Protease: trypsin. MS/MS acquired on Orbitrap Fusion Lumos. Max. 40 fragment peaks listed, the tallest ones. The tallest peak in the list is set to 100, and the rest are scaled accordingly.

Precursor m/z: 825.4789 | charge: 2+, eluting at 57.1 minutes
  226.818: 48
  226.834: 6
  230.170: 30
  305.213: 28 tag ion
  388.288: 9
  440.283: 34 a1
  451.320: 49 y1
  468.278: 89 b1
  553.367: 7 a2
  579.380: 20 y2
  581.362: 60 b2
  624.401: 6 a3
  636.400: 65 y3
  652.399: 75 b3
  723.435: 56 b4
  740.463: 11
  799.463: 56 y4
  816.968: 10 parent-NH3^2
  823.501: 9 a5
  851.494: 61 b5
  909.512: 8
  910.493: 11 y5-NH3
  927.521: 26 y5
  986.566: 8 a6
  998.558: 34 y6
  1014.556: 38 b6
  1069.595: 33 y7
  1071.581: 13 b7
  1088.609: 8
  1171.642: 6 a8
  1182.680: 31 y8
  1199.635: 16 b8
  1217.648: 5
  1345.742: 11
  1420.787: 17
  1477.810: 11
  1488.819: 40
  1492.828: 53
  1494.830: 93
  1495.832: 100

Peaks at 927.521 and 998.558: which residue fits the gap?
The step is 71.037; alanine (A) has residue mass 71.037 and matches it.

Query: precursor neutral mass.
It is 1648.943 Da, since (m/z − 1.00728) × 2 gives that value.

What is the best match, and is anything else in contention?
[+304.2071]-YLAAQYGQK[+304.2071]
Confidence: 99%

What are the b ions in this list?
b1, b2, b3, b4, b5, b6, b7 and b8.